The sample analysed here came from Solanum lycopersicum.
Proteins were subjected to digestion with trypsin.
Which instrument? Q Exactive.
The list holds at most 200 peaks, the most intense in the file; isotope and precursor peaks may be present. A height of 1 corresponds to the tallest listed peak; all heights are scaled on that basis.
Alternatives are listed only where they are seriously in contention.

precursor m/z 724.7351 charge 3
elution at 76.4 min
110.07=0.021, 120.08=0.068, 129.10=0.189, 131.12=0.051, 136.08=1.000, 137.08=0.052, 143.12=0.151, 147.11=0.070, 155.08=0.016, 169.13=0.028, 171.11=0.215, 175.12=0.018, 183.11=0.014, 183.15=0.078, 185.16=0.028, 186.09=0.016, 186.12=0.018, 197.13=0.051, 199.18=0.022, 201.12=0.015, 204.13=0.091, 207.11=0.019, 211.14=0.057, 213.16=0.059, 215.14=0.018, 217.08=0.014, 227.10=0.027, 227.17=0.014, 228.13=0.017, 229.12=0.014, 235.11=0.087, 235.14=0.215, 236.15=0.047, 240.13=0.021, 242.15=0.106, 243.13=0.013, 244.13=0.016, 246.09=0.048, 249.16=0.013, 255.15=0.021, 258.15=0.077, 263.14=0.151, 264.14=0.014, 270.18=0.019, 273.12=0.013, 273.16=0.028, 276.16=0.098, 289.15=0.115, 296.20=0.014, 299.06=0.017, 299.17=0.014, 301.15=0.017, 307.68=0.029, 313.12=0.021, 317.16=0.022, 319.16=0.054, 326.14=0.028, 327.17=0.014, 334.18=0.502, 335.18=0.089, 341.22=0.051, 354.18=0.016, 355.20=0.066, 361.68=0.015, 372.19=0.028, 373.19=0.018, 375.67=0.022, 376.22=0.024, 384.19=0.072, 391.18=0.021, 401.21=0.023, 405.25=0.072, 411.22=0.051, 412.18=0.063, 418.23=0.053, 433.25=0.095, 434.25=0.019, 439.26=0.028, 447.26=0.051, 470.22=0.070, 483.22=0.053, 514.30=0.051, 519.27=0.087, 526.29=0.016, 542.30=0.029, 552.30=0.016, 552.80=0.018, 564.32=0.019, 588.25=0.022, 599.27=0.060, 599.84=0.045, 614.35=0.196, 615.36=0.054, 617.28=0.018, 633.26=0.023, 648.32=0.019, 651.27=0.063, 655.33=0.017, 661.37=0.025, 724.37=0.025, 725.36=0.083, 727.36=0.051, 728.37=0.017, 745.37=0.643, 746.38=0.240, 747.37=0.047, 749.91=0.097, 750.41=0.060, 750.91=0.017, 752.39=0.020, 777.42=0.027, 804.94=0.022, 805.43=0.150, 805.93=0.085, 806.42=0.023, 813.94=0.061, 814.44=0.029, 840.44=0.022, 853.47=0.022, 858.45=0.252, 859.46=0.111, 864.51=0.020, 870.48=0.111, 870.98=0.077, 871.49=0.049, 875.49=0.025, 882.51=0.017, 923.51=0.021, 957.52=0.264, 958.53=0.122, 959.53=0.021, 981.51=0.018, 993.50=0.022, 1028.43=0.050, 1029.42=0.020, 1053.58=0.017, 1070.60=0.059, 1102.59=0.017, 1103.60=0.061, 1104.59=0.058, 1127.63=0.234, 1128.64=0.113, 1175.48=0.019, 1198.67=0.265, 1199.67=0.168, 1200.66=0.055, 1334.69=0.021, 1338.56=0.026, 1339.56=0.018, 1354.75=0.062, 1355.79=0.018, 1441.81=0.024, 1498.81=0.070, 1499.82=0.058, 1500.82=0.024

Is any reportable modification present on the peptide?
No reportable modification.

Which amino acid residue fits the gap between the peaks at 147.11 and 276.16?
The gap equals 129.05 and corresponds to glutamate (E), which has a residue mass of 129.04.

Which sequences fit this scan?
VAYVLQGSGVAGIVLPEKDEK
Reliability: very high
Alternative assignments: none found

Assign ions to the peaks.
136.08 is Y immonium | 745.37 is y6 | 334.18 is b3 | 1198.67 is y11 | 957.52 is y8 | 858.45 is y7 | 746.38 is y6 M+1 | 1127.63 is y10 | 171.11 is b2 | 235.14 is internal-YV-CO | 129.10 is y1-H2O | 1199.67 is y11 M+1 | 143.12 is a2 | 263.14 is internal-YV | 805.43 is y16-NH3²⁺ | 958.53 is y8 M+1 | 1128.64 is y10 M+1 | 859.46 is y7 M+1 | 870.48 is y17²⁺ | 242.15 is internal-LQ | 276.16 is y2 | 749.91 is y15²⁺ | 433.25 is b4 | 335.18 is b3 M+1 | 519.27 is y4 | 235.11 is internal-AY | 805.93 is y16-NH3²⁺ M+1 | 183.15 is internal-LP-CO | 870.98 is y17²⁺ M+1 | 258.15 is y2-H2O | 405.25 is a4 | 147.11 is y1 | 1498.81 is y15 | 470.22 is internal-PEKD | 355.20 is internal-PEK | 1354.75 is y13 | 813.94 is y16²⁺ | 599.27 is internal-PEKDE | 750.41 is y15²⁺ M+1 | 1070.60 is y9 | 213.16 is internal-VL | 1499.82 is y15 M+1 | 211.14 is internal-LP | 137.08 is Y immonium M+1 | 341.22 is internal-VLQ | 447.26 is internal-AYVL | 727.36 is y6-H2O | 871.49 is y17²⁺ M+2 | 236.15 is internal-YV-CO M+1 | 599.84 is y11²⁺ | 814.44 is y16²⁺ M+1 | 439.26 is internal-VLPE | 185.16 is internal-VL-CO | 227.10 is internal-PE | 1500.82 is y15 M+2 | 1441.81 is y14 | 376.22 is internal-YVL | 804.94 is y16-H2O²⁺ | 840.44 is y7-H2O | 959.53 is y8 M+2 | 391.18 is y3 | 564.32 is y10²⁺ | 648.32 is y5 | 270.18 is internal-GIV | 434.25 is b4 M+1 | 207.11 is internal-AY-CO | 1102.59 is b12 | 301.15 is internal-GSGV | 1053.58 is y9-NH3 | 750.91 is y15²⁺ M+2 | 228.13 is internal-GVA | 882.51 is b18-H2O²⁺ | 728.37 is y6-H2O M+1 | 244.13 is internal-KD | 186.09 is internal-QG | 264.14 is internal-YV M+1 | 299.17 is internal-LQG | 273.12 is internal-QGS

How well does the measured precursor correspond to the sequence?
theoretical_mz=724.7352; error=-0.1 ppm.

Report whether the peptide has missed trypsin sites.
Missed cleavage count: 1; located after K18.